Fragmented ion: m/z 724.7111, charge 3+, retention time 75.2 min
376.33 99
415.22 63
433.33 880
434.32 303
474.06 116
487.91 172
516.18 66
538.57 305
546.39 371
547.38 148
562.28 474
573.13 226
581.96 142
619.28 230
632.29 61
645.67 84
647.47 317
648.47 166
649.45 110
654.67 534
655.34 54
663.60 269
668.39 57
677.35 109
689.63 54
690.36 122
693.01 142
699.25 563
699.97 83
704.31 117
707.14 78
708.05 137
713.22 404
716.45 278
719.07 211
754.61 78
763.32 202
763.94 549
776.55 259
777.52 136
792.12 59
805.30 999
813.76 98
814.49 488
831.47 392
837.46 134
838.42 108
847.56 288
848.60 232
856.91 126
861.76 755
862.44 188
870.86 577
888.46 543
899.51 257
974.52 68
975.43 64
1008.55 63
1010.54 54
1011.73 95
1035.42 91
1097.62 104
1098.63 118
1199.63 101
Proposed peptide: (tmt)-MSQNFHTSYAETLGK(tmt) (99%)
Modified residues: a TMT 6/10/11-plex tag on the N-terminus and a TMT 6/10/11-plex tag on K15
Chemical formula: C90[13C]8H152N22[15N]2O29S
Calculated mass: 2171.1087 Da
Cleavages seen: 11 of 14
From protein: Microtubule-actin cross-linking factor 1, isoforms 1/2/3/4/5 (MACF1, Q9UPN3)
Location: 646-660
Marked peaks: y2 at 433.33 | b13++ at 870.86 | b10++ at 699.25 | y3 at 546.39 | y4 at 647.47 | b7++ at 538.57 | y2 iso1 at 434.32 | y6 at 847.56 | b9++ at 663.60 | y5 at 776.55 | precursor-H2O+++ at 719.07 | b11++ at 763.32 | b6++ at 487.91 | y4 iso1 at 648.47 | y3 iso1 at 547.38 | b8++ at 581.96 | y5 iso1 at 777.52 | b5 at 837.46 | b4 at 690.36 | y8 at 1097.62 | y1 at 376.33 | b11-H2O++ at 754.61 | b6 at 974.52 | y10++ at 668.39 | y7 at 1010.54

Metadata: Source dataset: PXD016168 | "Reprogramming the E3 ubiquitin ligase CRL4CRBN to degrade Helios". The sample analysed here came from Homo sapiens. Cleavage enzyme: trypsin. The fragmentation method was CID, and the measurements were made on Orbitrap Fusion Lumos. Fragments were measured at unit resolution, so match them within 0.5 m/z.